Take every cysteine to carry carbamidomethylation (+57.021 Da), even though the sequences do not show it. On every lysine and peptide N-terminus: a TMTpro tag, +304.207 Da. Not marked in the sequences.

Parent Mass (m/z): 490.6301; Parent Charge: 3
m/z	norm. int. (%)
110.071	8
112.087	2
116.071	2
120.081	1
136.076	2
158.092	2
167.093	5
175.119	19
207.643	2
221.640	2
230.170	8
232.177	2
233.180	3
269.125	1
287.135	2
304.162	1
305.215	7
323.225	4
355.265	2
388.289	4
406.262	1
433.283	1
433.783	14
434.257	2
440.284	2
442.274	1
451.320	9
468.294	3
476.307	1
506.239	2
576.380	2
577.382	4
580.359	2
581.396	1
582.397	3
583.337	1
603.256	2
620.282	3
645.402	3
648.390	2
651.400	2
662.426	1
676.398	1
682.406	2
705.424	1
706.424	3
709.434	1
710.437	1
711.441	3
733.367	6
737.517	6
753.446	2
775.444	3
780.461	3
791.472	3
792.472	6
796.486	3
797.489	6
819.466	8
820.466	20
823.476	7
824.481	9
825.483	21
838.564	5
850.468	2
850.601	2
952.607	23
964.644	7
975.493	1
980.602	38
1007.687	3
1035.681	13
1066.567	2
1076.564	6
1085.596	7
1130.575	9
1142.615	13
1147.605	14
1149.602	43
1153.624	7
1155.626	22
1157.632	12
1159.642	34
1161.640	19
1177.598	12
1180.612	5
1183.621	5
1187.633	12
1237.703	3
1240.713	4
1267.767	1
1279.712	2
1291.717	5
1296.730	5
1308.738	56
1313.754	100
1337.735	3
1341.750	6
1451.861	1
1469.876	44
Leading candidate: KLNAMER
Confidence in the match: 90%
PTMs: only the fixed ones | Chemical formula: C51[13C]14H114N14[15N]4O17S | Monoisotopic mass: 1468.8681 Da | Precursor mass error: +0.2 ppm | Explained intensity: 15% | Bond coverage: 6 of 6 | From protein: HECT domain E3 ubiquitin protein ligase 4 (Hectd4, A0A8I5ZZM0) | Protein's organism: Rattus norvegicus | Precursor neutral mass: 1468.868 Da | Order not fixed by the main ion series: none
Peak labels: 1469.876 = precursor, 175.119 = y1, 1035.681 = b4, 964.644 = b3, 305.215 = intact tag, 733.367 = y6, 737.517 = b1, 1007.687 = a4, 620.282 = y5, 158.092 = y1-NH3, 506.239 = y4, 648.390 = b6 2+, 850.601 = b2, 603.256 = y5-NH3, 112.087 = immonium R-NH3, 287.135 = y2-NH3, 304.162 = y2

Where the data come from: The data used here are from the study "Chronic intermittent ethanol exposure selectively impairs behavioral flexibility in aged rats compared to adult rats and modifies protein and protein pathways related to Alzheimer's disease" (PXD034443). Sample species: Rattus norvegicus. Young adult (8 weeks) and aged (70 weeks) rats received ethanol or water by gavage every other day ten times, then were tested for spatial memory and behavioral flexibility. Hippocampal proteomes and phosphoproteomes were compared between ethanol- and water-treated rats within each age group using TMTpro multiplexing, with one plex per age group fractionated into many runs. Hippocampus homogenized in 8 M urea/HEPES by sonication, reduced with TCEP, alkylated with iodoacetamide, trypsin digested; TMTpro labelled, fractionated, phosphopeptides enriched for phospho runs; analysed on Q Exactive HF. Conditions of this sample: material: hippocampus; time: young adult (8 weeks old at start); tmt mix: ethanol gavage and water gavage rats; fraction: 12. Protease: trypsin. Tandem mass spectra were obtained on Q Exactive HF.